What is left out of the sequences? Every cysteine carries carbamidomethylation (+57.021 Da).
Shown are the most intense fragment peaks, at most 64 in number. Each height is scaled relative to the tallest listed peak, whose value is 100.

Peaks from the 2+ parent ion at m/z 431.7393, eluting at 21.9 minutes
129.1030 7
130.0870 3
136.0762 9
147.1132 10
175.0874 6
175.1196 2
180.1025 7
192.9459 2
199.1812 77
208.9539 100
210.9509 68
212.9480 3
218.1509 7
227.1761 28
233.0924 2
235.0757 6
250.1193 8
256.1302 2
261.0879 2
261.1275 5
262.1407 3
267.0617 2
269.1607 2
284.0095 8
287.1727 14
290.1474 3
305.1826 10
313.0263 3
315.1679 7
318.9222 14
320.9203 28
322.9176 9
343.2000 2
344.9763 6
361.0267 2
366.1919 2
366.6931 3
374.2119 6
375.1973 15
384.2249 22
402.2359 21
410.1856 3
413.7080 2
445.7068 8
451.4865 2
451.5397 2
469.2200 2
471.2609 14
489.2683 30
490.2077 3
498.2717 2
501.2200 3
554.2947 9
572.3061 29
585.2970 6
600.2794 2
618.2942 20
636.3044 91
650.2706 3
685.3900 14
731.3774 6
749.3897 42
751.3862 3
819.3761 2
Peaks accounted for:
147.1132 → y1
218.1509 → y2
305.1826 → y3
402.2359 → y4
489.2683 → y5
636.3044 → y6
749.3897 → y7
375.1973 → y7 2+
227.1761 → b2
374.2119 → b3
129.1030 → y1-H2O
130.0870 → y1-NH3
287.1727 → y3-H2O
384.2249 → y4-H2O
471.2609 → y5-H2O
572.3061 → y6-CH4SO
618.2942 → y6-H2O
685.3900 → y7-CH4SO
731.3774 → y7-H2O
343.2000 → y7-CH4SO 2+
366.1919 → y7-H2O 2+
199.1812 → a2
235.0757 → M[+15.9949]S internal
256.1302 → PSA internal
261.1275 → LM[+15.9949] internal
Shortlist:
1. ILM[+15.9949]SPSAK	99%
Modifications: oxidation on M3; Mass error: +1.2 ppm; Explained intensity: 58%; Source protein: Inositol polyphosphate-5-phosphatase A (INPP5A, Q14642); Protein positions: 351-358; Taxon: Homo sapiens

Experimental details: The sample derives from Homo sapiens. The enzyme used for digestion was trypsin. The data were collected using HCD fragmentation.